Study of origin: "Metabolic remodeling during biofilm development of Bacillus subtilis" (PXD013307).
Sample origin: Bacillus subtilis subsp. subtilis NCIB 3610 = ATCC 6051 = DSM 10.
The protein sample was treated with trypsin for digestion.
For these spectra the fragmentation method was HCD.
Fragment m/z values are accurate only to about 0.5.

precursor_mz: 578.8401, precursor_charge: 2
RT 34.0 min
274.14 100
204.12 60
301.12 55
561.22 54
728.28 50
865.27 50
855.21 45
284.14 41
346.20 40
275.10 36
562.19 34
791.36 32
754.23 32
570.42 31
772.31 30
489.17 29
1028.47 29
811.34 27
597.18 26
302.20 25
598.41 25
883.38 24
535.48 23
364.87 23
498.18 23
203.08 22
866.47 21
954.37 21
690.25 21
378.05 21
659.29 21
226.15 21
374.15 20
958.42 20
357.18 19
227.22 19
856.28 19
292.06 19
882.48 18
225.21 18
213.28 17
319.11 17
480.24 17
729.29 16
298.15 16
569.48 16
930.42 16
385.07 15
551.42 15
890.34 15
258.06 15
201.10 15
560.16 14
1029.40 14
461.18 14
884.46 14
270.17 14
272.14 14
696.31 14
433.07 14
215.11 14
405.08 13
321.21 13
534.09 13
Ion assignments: 204.12 [y2], 258.06 [y3-17], 275.10 [y3], 346.20 [y4], 357.18 [a2], 385.07 [b2], 461.18 [y5], 498.18 [b3], 560.16 [y6], 597.18 [b4], 659.29 [y7], 696.31 [b5], 772.31 [y8], 811.34 [b6], 882.48 [b7], 958.42 [y9]
Peptide call: K(but)WLVVDAAGK (confidence 0.90)
Modified residues: butyrylation on K1
Share of listed intensity explained: 25%
From protein: Large ribosomal subunit protein uL13 (rplM, P70974)
Protein positions: 15-24
Protein's organism: Bacillus subtilis
Residues whose order the peaks leave open: G9-K10